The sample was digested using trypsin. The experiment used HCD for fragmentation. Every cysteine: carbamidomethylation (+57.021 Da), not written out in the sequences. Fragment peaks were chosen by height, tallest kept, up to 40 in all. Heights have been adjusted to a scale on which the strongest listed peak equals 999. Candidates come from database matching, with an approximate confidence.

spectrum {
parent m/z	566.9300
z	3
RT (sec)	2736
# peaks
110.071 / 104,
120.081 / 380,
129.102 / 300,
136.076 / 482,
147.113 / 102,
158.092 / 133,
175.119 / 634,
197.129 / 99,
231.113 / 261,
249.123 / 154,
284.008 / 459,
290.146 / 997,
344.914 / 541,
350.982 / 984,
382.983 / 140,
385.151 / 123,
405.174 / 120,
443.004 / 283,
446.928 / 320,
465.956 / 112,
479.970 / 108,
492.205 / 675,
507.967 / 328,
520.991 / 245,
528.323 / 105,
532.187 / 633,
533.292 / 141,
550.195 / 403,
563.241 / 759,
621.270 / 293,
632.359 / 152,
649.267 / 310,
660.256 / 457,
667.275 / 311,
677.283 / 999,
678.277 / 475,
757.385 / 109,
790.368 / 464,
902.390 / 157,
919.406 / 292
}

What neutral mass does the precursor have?
(m/z − 1.00728) × 3 = 1697.768 Da.

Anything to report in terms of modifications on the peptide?
Modified: yes (oxidation on M5).

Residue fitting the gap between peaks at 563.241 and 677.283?
The separation is 114.042, consistent with asparagine (N) at residue mass 114.043.

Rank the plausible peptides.
EFGSM[Oxidation]VLELNASDDR (confidence 90%)

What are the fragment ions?
175.12 y1, 290.15 y2, 405.17 y3, 492.21 y4, 563.24 y5, 677.28 y6, 790.37 y7, 919.41 y8, 667.28 b6, 158.09 y1-NH3, 660.26 y6-NH3, 902.39 y8-NH3, 550.20 b5-H2O, 649.27 b6-H2O, 249.12 a2, 120.08 imm F

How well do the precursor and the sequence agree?
Theoretical m/z 566.9262; mass error +6.8 ppm.

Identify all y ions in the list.
y1, y2, y3, y4, y5, y6, y7 and y8.

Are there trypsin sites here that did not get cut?
Zero.